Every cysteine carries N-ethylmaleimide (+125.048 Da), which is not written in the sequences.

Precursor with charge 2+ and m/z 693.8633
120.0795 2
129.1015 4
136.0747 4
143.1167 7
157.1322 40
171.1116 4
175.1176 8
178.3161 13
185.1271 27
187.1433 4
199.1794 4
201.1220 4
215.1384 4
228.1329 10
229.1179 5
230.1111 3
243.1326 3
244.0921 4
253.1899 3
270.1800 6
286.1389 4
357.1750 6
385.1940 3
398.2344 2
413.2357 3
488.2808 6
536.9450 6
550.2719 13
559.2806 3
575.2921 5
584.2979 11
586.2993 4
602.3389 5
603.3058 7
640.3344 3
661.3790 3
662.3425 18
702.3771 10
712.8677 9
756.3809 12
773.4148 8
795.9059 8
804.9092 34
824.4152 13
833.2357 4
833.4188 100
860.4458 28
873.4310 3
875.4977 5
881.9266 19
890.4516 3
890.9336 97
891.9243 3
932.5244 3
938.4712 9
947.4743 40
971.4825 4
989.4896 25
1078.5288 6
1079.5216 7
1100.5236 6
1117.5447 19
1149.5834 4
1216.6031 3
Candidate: GLVQESAVDALER
Chance of being right: 99%
Not ruled out: none close
PTMs: none
Error: -2.2 ppm
Explained intensity: 25%
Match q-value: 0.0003
Precursor neutral mass: 1385.712 Da
Marked peaks:
175.1176 → y1
488.2808 → y4
603.3058 → y5
702.3771 → y6
773.4148 → y7
860.4458 → y8
989.4896 → y9
1117.5447 → y10
559.2806 → y10²⁺
1216.6031 → y11
171.1116 → b2
270.1800 → b3
398.2344 → b4
756.3809 → y7-NH3
971.4825 → y9-H2O
1100.5236 → y10-NH3
550.2719 → y10-H2O²⁺
143.1167 → a2
286.1389 → AVD internal
357.1750 → VQE internal

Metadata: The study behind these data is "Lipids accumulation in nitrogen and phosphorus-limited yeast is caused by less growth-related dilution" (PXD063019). The study covers Yarrowia lipolytica and Rhodotorula toruloides. Sample conditions: strain: IFO0880; material: cells; method: label-free data-dependent acquisition, Orbitrap Fusion Lumos. Protease for the digest: trypsin. Fragmented using HCD.